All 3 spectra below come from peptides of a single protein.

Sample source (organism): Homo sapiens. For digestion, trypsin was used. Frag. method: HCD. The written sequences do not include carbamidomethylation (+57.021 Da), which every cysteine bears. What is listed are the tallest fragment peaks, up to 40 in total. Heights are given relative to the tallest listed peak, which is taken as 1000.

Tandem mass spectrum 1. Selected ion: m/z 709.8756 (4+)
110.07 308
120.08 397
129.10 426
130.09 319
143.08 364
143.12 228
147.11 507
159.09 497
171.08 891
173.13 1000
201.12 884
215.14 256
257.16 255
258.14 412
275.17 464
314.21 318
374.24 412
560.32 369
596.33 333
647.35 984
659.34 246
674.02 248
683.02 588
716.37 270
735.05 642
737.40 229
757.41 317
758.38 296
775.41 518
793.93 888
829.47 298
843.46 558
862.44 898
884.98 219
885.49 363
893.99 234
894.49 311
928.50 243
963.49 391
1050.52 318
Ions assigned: y1 (147.11), y2 (275.17), y3 (374.24), y4 (560.32), y5 (647.35), y6 (775.41), y7 (862.44), y8 (963.49), y9 (1050.52), b2 (201.12), b3 (314.21), b7 (757.41), b15(2+) (793.93), b16(2+) (843.46), b17(2+) (893.99), b17(3+) (596.33), y1-H2O (129.10), y1-NH3 (130.09), y2-H2O (257.16), y2-NH3 (258.14), y6-NH3 (758.38), b17-H2O(2+) (884.98), b18-H2O(2+) (928.50), a2 (173.13), imm. F (120.08), imm. W (159.09), b17-H2O(2+) iso1 (885.49), b17(2+) iso1 (894.49)
Suggested sequence: SLLESARKPTEFIGGVTSTSQSWVQK (0.99)

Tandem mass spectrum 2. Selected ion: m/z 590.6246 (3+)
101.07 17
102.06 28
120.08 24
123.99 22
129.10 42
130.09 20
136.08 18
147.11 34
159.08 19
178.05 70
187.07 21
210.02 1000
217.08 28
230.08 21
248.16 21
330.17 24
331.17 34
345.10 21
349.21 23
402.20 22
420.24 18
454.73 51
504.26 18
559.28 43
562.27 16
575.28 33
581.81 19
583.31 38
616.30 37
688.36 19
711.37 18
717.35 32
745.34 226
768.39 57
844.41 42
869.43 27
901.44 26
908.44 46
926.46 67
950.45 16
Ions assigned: y1 (147.11), y2 (248.16), y3 (349.21), y4 (420.24), y5 (583.31), y6 (711.37), y7 (768.39), y8 (869.43), y9 (926.46), b3 (331.17), b5 (559.28), b6 (616.30), b7 (745.34), b8 (844.41), b9 (901.44), y1-H2O (129.10), y1-NH3 (130.09), y9-H2O (908.44), y9-H2O(2+) (454.73), y10-H2O(2+) (504.26), a7 (717.35), imm. Q (101.07), imm. E (102.06), imm. Y (136.08)
Suggested sequence: SRSLDGEVGTGQYATTK (0.99)

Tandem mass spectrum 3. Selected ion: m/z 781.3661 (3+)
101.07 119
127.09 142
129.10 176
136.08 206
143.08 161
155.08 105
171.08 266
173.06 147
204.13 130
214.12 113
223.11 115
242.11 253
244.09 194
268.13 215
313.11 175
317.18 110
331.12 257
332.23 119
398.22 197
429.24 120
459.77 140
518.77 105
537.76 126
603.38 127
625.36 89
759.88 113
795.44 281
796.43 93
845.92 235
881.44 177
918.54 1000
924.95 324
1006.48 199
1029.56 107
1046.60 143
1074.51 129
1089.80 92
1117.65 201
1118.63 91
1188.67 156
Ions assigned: y2 (204.13), y3 (332.23), y6 (603.38), y9 (918.54), y9(2+) (459.77), y10 (1046.60), y11 (1117.65), y12 (1188.67), y18(2+) (845.92), y19(2+) (881.44), y20(2+) (924.95), y21(2+) (1006.48), b2 (173.06), b3 (244.09), b4 (331.12), y1-H2O (129.10), y10-NH3 (1029.56), b4-H2O (313.11), int(AA) (143.08), int(AAA) (214.12), imm. Q (101.07), imm. Y (136.08)
Suggested sequence: GDASYSAGDSGDAAAQPAFTGIKGK (0.99)

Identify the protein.
Band 4.1-like protein 3 (EPB41L3, Q9Y2J2).

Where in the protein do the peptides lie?
SRSLDGEVGTGQYATTK (441-457), SLLESARKPTEFIGGVTSTSQSWVQK (800-825), GDASYSAGDSGDAAAQPAFTGIKGK (868-892).

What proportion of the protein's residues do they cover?
68 out of 1087 residues (6%).